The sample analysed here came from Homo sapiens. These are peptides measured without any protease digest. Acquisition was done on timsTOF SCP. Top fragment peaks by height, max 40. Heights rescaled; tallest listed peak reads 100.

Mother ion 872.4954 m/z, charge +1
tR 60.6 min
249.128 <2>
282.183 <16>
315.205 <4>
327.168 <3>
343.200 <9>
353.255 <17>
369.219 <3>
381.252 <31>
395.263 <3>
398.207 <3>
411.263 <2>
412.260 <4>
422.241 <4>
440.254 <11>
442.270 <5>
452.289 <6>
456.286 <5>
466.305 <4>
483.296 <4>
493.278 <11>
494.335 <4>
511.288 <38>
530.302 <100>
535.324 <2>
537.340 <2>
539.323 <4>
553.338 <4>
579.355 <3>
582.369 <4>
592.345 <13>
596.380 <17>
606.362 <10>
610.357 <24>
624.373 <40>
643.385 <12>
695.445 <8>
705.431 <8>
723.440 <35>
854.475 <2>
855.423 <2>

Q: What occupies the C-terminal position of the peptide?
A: Methionine, written M.

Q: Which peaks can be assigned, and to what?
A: 249.13 -> y2, 530.30 -> y5, 643.39 -> y6, 343.20 -> b4, 440.25 -> b5, 511.29 -> b6, 624.37 -> b7, 723.44 -> b8, 422.24 -> b5-H2O, 493.28 -> b6-H2O, 606.36 -> b7-H2O, 705.43 -> b8-H2O, 315.21 -> a4, 412.26 -> a5, 483.30 -> a6, 596.38 -> a7, 695.45 -> a8, 854.48 -> precursor-H2O, 282.18 -> int ALP, 369.22 -> int SALP, 381.25 -> int PALV, 395.26 -> int LPAL

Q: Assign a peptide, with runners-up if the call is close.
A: ASALPALVM, 0.99

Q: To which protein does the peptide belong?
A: Large ribosomal subunit protein uL4 (RPL4, P36578), residues 130 to 138.

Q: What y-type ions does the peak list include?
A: y2, y5 and y6.

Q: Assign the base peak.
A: The m/z 530.302 peak is y5, meaning the last 5 residues (PALVM), charge 1+.